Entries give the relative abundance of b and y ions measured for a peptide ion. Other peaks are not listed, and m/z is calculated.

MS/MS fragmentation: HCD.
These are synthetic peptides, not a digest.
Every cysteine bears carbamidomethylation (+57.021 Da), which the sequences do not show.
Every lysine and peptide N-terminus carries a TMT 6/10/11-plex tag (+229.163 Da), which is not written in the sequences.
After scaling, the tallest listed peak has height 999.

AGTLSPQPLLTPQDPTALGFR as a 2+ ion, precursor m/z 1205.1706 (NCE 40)
175.1190, Intensität 60 <y1>
301.2073, Intensität 70 <b1>
358.2288, Intensität 60 <b2>
379.2088, Intensität 20 <y3>
459.2765, Intensität 240 <b3>
492.2929, Intensität 20 <y4>
563.3300, Intensität 20 <y5>
572.3605, Intensität 200 <b4>
659.3926, Intensität 230 <b5>
761.4304, Intensität 999 <y7>
876.4574, Intensität 20 <y8>
884.5039, Intensität 140 <b7>
1094.6407, Intensität 40 <b9>
1101.5687, Intensität 90 <y10>
1202.6165, Intensität 40 <y11>
1207.7247, Intensität 30 <b10>
1308.7725, Intensität 20 <b11>
1315.7004, Intensität 30 <y12>
1525.8373, Intensität 70 <y14>
1750.9486, Intensität 50 <y16>
1837.9807, Intensität 10 <y17>

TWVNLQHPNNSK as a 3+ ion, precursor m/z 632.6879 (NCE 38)
331.2179, Intensität 190 <b1>
376.2757, Intensität 360 <y1>
394.7268, Intensität 220 <y5²⁺>
463.2563, Intensität 30 <y6²⁺>
463.3078, Intensität 210 <y2>
517.2972, Intensität 270 <b2>
554.8087, Intensität 40 <b7²⁺>
577.3507, Intensität 310 <y3>
616.3656, Intensität 300 <b3>
690.3833, Intensität 20 <y10²⁺>
691.3936, Intensität 370 <y4>
730.4086, Intensität 689 <b4>
788.4464, Intensität 999 <y5>
843.4926, Intensität 370 <b5>
925.5053, Intensität 60 <y6>
971.5512, Intensität 460 <b6>
1108.6101, Intensität 50 <b7>

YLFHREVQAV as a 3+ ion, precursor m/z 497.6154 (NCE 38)
118.0863, Intensität 370 <y1>
189.1234, Intensität 180 <y2>
393.2336, Intensität 250 <b1>
395.7261, Intensität 40 <b4²⁺>
473.7767, Intensität 180 <b5²⁺>
506.3176, Intensität 320 <b2>
538.2980, Intensität 639 <b6²⁺>
587.8322, Intensität 649 <b7²⁺>
651.8615, Intensität 999 <b8²⁺>
653.3860, Intensität 190 <b3>
687.3800, Intensität 80 <b9²⁺>
701.3940, Intensität 30 <y6>
790.4449, Intensität 40 <b4>
838.4530, Intensität 30 <y7>
1174.6571, Intensität 20 <b7>

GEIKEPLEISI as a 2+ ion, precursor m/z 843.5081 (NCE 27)
219.1339, Intensität 20 <y2>
416.2343, Intensität 50 <b2>
508.3130, Intensität 140 <b5²⁺>
529.3184, Intensität 30 <b3>
556.8394, Intensität 20 <b6²⁺>
613.3815, Intensität 200 <b7²⁺>
671.3974, Intensität 60 <y6>
677.9028, Intensität 809 <b8²⁺>
734.4448, Intensität 999 <b9²⁺>
777.9608, Intensität 500 <b10²⁺>
800.4400, Intensität 10 <y7>
886.5762, Intensität 30 <b4>
1015.6188, Intensität 70 <b5>
1157.6979, Intensität 20 <y8>
1225.7556, Intensität 10 <b7>
1270.7820, Intensität 20 <y9>
1354.7982, Intensität 20 <b8>

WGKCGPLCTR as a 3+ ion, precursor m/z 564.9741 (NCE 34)
175.1190, Intensität 799 <y1>
276.1666, Intensität 130 <y2>
415.7681, Intensität 270 <b3²⁺>
416.2495, Intensität 260 <b1>
436.1973, Intensität 80 <y3>
495.7834, Intensität 240 <b4²⁺>
524.2941, Intensität 999 <b5²⁺>
549.2814, Intensität 60 <y4>
572.8205, Intensität 130 <b6²⁺>
610.8257, Intensität 50 <y8²⁺>
629.3625, Intensität 979 <b7²⁺>
639.3364, Intensität 679 <y9²⁺>
646.3341, Intensität 180 <y5>
703.3556, Intensität 260 <y6>
709.3779, Intensität 470 <b8²⁺>
759.9017, Intensität 460 <b9²⁺>
863.3862, Intensität 120 <y7>

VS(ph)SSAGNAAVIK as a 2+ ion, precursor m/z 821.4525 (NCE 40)
329.2386, Intensität 480 <b1>
376.2757, Intensität 999 <y1>
489.3598, Intensität 609 <y2>
588.4282, Intensität 280 <y3>
659.4653, Intensität 240 <y4>
730.5024, Intensität 80 <y5>
844.5453, Intensität 50 <y6>
901.5668, Intensität 120 <y7>
1146.6680, Intensität 60 <y10>

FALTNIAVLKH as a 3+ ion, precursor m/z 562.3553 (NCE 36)
156.0768, Intensität 649 <y1>
257.1710, Intensität 140 <y2²⁺>
313.7130, Intensität 240 <y3²⁺>
363.2472, Intensität 190 <y4²⁺>
377.2386, Intensität 70 <b1>
398.7657, Intensität 140 <y5²⁺>
448.2757, Intensität 240 <b2>
455.3078, Intensität 30 <y6²⁺>
512.3292, Intensität 40 <y7²⁺>
513.3347, Intensität 609 <y2>
561.3598, Intensität 360 <b3>
562.8531, Intensität 10 <y8²⁺>
619.3951, Intensität 10 <y9²⁺>
626.4187, Intensität 460 <y3>
662.4075, Intensität 220 <b4>
725.4871, Intensität 340 <y4>
765.4946, Intensität 210 <b10²⁺>
776.4504, Intensität 999 <b5>
796.5242, Intensität 260 <y5>
889.5345, Intensität 120 <b6>
909.6083, Intensität 20 <y6>
960.5716, Intensität 170 <b7>
1059.6400, Intensität 60 <b8>
1172.7241, Intensität 20 <b9>

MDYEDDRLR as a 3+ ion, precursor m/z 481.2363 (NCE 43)
175.1190, Intensität 490 <y1>
222.6557, Intensität 509 <y3²⁺>
280.1692, Intensität 999 <y4²⁺>
288.2030, Intensität 340 <y2>
337.6826, Intensität 110 <y5²⁺>
361.2107, Intensität 170 <b1>
444.3041, Intensität 50 <y3>
476.2376, Intensität 949 <b2>
483.7356, Intensität 190 <y7²⁺>
541.2491, Intensität 30 <y8²⁺>
559.3311, Intensität 20 <y4>
577.7529, Intensität 20 <b7²⁺>
639.3010, Intensität 120 <b3>
768.3436, Intensität 70 <b4>
883.3705, Intensität 60 <b5>
998.3975, Intensität 20 <b6>

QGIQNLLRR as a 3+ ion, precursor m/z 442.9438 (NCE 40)
175.1190, Intensität 929 <y1>
222.6557, Intensität 20 <y3²⁺>
279.1977, Intensität 20 <y4²⁺>
331.2201, Intensität 40 <y2>
336.2192, Intensität 20 <y5²⁺>
358.2288, Intensität 380 <b1>
415.2502, Intensität 999 <b2>
444.3041, Intensität 90 <y3>
485.3012, Intensität 70 <y8²⁺>
528.3343, Intensität 330 <b3>
557.3882, Intensität 20 <y4>
656.3929, Intensität 150 <b4>
671.4311, Intensität 30 <y5>
770.4358, Intensität 130 <b5>
799.4897, Intensität 30 <y6>
883.5199, Intensität 20 <b6>
969.5952, Intensität 20 <y8>

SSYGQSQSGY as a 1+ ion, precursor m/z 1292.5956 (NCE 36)
182.0812, Intensität 100 <y1>
317.2022, Intensität 480 <b1>
326.1347, Intensität 90 <y3>
404.2343, Intensität 999 <b2>
567.2976, Intensität 659 <b3>
624.3190, Intensität 859 <b4>
752.3776, Intensität 959 <b5>
839.4097, Intensität 579 <b6>
967.4683, Intensität 420 <b7>
1054.5002, Intensität 100 <b8>

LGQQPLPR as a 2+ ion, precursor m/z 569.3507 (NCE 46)
175.1190, Intensität 370 <y1>
272.1717, Intensität 380 <y2>
343.2543, Intensität 310 <b1>
385.2558, Intensität 30 <y3>
400.2757, Intensität 420 <b2>
482.3085, Intensität 290 <y4>
528.3343, Intensität 919 <b3>
610.3671, Intensität 40 <y5>
656.3929, Intensität 999 <b4>
738.4257, Intensität 30 <y6>
753.4457, Intensität 60 <b5>
795.4471, Intensität 240 <y7>
866.5297, Intensität 40 <b6>

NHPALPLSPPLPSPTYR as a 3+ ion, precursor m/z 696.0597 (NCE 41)
175.1190, Intensität 250 <y1>
241.1397, Intensität 50 <b2²⁺>
289.6660, Intensität 100 <b3²⁺>
325.1846, Intensität 629 <b4²⁺>
338.1823, Intensität 30 <y2>
344.2131, Intensität 310 <b1>
360.6874, Intensität 80 <y6²⁺>
381.7266, Intensität 230 <b5²⁺>
481.2720, Intensität 999 <b2>
514.2822, Intensität 140 <y9²⁺>
536.2827, Intensität 130 <y4>
578.3248, Intensität 60 <b3>
623.3148, Intensität 50 <y5>
649.3619, Intensität 390 <b4>
720.3675, Intensität 549 <y6>
762.4460, Intensität 260 <b5>
833.4516, Intensität 90 <y7>
930.5043, Intensität 360 <y8>
1027.5571, Intensität 230 <y9>
1114.5891, Intensität 90 <y10>
1227.6732, Intensität 20 <y11>
1324.7260, Intensität 20 <y12>